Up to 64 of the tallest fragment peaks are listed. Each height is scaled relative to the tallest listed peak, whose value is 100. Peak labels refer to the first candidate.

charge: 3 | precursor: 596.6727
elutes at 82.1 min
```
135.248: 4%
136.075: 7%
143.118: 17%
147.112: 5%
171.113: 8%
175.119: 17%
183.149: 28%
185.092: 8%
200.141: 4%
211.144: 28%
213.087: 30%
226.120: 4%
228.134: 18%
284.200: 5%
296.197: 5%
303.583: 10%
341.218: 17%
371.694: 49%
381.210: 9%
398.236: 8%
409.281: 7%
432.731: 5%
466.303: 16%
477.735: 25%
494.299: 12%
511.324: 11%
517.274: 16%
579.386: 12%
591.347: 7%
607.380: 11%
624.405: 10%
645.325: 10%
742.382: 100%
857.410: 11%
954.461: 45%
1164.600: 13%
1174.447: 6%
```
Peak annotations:
143.118 → a2
171.113 → b2
175.119 → y1
183.149 → internal-LP-CO
185.092 → internal-PD-CO
200.141 → internal-LN-CO
211.144 → internal-LP
213.087 → internal-PD
226.120 → internal-PQ
228.134 → internal-LN
284.200 → b3
341.218 → internal-LLN
371.694 → y6++
381.210 → b4-NH3
398.236 → b4
477.735 → y8++
494.299 → b5-NH3
511.324 → b5
517.274 → y4
607.380 → b6-NH3
624.405 → b6
645.325 → y5
742.382 → y6
857.410 → y7
954.461 → y8
1164.600 → y10
Top hit: GLLNLLPLPDPQNLDR
Conf.: high
Close rivals: none close
Modified residues: none; Theoretical neutral mass: 1786.9941 Da; Share of listed intensity explained: 86%; Observed mass: 1786.996 Da; Order not shown by the fragments: G1-L2, P7-L8, N13-D15

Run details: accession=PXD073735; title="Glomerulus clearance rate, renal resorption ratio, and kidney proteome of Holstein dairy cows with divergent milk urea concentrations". The origin of the sample is Bos taurus. Experimental condition: strain: German Holstein; material: kidney cortex and medulla; medium: total mixed ration, 15% crude protein. Digested with trypsin. What were the spectra measured on? Q Exactive HF.